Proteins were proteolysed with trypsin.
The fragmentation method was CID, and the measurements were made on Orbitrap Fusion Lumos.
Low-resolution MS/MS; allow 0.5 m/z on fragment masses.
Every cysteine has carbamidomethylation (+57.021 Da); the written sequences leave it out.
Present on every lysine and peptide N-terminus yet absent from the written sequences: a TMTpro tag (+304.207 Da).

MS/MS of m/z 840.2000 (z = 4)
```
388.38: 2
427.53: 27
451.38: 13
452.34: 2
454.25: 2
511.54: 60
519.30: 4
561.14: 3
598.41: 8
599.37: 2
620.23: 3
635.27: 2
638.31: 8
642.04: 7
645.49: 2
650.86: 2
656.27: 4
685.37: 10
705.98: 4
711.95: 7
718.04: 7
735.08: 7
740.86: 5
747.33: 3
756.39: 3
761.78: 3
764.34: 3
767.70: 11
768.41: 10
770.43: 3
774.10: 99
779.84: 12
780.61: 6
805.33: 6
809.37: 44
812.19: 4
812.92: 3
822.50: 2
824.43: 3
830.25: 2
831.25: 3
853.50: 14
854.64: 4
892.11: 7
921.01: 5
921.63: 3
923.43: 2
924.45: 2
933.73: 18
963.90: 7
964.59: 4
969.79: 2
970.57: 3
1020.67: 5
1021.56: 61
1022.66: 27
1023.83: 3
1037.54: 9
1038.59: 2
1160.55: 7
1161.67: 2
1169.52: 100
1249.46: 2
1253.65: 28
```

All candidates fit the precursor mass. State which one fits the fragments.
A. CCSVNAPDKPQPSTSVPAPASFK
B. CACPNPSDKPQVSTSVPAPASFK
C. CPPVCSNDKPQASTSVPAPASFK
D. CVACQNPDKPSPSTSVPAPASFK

Option D. Per candidate, the matched b and y ions number 15 for A, 13 for B, 12 for C and 19 for D.

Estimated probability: 0.99
What each peak is: y(5)^2 (427.53), y(1) (451.38), y(1) iso1 (452.34), y(7)^2 (511.54), y(2) (598.41), y(2) iso1 (599.37), b(3) (635.27), y(3) (685.37), y(4) (756.39), y(5) (853.50), y(5) iso1 (854.64), b(5) (923.43), b(11)^2 (933.73), y(7) (1021.56), y(7) iso1 (1022.66), b(6) (1037.54), b(6) iso1 (1038.59), b(16)^2 (1169.52)